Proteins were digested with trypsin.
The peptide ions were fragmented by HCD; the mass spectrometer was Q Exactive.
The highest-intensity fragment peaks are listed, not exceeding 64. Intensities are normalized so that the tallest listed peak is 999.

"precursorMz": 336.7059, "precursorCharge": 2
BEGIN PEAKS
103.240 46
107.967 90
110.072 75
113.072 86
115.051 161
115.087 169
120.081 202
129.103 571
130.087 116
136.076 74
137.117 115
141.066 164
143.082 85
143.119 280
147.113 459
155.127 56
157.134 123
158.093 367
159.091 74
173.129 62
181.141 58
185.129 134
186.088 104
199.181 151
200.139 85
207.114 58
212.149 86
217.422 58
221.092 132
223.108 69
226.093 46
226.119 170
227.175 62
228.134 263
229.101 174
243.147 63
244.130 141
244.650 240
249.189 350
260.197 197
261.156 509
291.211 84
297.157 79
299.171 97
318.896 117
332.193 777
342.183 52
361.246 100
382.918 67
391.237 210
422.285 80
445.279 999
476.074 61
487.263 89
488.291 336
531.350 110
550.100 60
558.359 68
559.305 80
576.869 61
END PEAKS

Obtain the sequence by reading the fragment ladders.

Converting the precursor at m/z 336.7059 (2+) to neutral mass gives 671.397 Da.

The y series is read from the C-terminus and starts from water plus a proton (19.018):
y1 147.113: +128.095 = K
y2 261.156: +114.043 = N
y3 332.193: +71.037 = A
y4 445.279: +113.086 = L/I
y5 558.359: +113.080 = L/I
From the last y ion to the intact peptide (MH+): 114.05 = maybe N, or G + G

b ions in order from the N-terminus, measured from a proton (1.007):
b(n) 115.051: +114.044 = maybe N, or G + G
b(n) 228.134: +113.083 = L/I

So far the sequence reads [114.044]LLANK, with masses in place of the unread parts. Read L as L or I.

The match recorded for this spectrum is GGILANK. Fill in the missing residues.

114.044 Da is GG, whose residues add up to 114.043.
Total: 671.397 Da calculated, 671.397 Da from the precursor.

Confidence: 95%
Fragment annotation: 147.113 y1 +K | 261.156 y2 +N | 332.193 y3 +A | 445.279 y4 +L | 558.359 y5 +I | 115.051 b2 +GG | 228.134 b3 +I | 129.103 y1-H2O | 130.087 y1-NH3 | 243.147 y2-H2O | 244.130 y2-NH3 | 200.139 a3 | 299.171 internal LAN